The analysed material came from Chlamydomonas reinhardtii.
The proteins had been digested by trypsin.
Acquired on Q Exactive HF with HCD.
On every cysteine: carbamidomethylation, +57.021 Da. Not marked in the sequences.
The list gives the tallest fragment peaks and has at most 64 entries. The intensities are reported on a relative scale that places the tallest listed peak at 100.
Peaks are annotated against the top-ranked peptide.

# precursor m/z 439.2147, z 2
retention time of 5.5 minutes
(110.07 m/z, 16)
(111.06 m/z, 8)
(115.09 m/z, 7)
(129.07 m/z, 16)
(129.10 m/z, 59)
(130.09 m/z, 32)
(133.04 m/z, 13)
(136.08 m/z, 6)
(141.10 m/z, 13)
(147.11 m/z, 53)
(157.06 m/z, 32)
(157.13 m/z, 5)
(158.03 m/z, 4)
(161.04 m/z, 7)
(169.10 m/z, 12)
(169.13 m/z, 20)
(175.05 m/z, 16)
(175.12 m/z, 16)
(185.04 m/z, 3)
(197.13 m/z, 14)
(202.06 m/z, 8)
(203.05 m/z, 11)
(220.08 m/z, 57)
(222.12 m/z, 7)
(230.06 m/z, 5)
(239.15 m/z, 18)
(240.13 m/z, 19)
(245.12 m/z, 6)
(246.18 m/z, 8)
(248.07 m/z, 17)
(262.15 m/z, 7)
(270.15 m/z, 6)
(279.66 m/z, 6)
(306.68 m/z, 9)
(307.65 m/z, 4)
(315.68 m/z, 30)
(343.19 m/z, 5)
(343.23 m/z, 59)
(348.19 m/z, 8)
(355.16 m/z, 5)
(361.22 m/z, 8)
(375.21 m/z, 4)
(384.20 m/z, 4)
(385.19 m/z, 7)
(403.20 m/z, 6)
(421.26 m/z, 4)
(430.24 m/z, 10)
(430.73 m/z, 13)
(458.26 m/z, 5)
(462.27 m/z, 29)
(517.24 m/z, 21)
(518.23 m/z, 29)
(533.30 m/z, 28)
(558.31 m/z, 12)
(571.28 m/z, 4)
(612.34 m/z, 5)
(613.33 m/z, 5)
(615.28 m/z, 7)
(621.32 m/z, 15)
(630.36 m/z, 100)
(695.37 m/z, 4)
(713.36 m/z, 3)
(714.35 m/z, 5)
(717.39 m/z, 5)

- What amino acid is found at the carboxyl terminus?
  Arginine (R).

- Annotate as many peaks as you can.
  630.36 [y6], 220.08 [a2], 315.68 [y6 2+], 462.27 [y4], 533.30 [y5], 248.07 [b2], 175.12 [y1], 133.04 [a1], 306.68 [y6-H2O 2+], 361.22 [y3], 262.15 [y2], 245.12 [y2-NH3], 270.15 [internal PAT], 717.39 [y7], 613.33 [y6-NH3], 230.06 [b2-H2O], 612.34 [y6-H2O]

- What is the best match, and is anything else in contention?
    CSPATVSR (confident, 99%)

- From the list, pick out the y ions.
  y1, y2, y3, y4, y5, y6 and y7.

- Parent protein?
  Dynein beta chain, flagellar outer arm (ODA4, Q39565), residues 2325 to 2332 (shared; other genes: 1).

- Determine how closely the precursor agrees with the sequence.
  Theoretical m/z = 439.2135, thus error = +2.8 ppm.